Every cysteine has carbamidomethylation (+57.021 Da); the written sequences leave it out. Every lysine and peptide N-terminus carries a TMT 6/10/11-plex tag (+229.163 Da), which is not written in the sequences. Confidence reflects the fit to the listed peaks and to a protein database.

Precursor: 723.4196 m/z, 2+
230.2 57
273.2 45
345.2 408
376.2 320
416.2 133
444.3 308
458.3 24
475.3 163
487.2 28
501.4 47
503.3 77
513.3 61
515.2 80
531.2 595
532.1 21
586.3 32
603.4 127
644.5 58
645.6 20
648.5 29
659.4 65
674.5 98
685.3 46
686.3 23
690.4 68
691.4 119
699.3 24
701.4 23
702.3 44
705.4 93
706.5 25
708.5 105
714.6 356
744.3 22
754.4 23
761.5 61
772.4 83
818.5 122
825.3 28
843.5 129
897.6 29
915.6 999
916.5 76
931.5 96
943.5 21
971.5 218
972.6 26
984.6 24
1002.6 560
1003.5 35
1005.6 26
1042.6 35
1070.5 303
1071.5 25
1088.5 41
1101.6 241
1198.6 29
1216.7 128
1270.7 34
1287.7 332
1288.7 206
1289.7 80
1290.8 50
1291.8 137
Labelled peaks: 345.2 = b1 | 376.2 = y1 | 416.2 = a2 | 444.3 = b2 | 475.3 = y2 | 503.3 = a3 | 513.3 = b3-H2O | 531.2 = b3 | 532.1 = b3+i | 586.3 = y3-NH3 | 603.4 = y3 | 674.5 = y4 | 685.3 = b5 | 686.3 = b5+i | 714.6 = precursor-H2O²⁺ | 754.4 = b6-H2O | 761.5 = y5 | 772.4 = b6 | 818.5 = y6 | 825.3 = b7-H2O | 843.5 = b7 | 897.6 = y7-H2O | 915.6 = y7 | 916.5 = y7+i | 943.5 = a8 | 971.5 = b8 | 972.6 = b8+i | 984.6 = y8-H2O | 1002.6 = y8 | 1003.5 = y8+i | 1042.6 = a9 | 1070.5 = b9 | 1071.5 = b9+i | 1101.6 = y9
Suggested sequence: DVSPGSAQVK
How sure: 99%
Theoretical neutral mass: 1444.8291 Da | Mass error: -3.1 ppm | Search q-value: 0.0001 | Order not fixed by the main ion series: none

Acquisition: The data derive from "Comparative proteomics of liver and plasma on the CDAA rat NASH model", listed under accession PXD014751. Taxonomy: Rattus norvegicus. Experimental condition: strain: Han Wistar (RjHan:WI); time: 12 weeks on diet; diet: CDAA and CSAA animals mixed in one TMT plex. Protease for the digest: trypsin. These are CID spectra acquired on Orbitrap Fusion Lumos. Expect fragment mass errors of up to 0.5 m/z.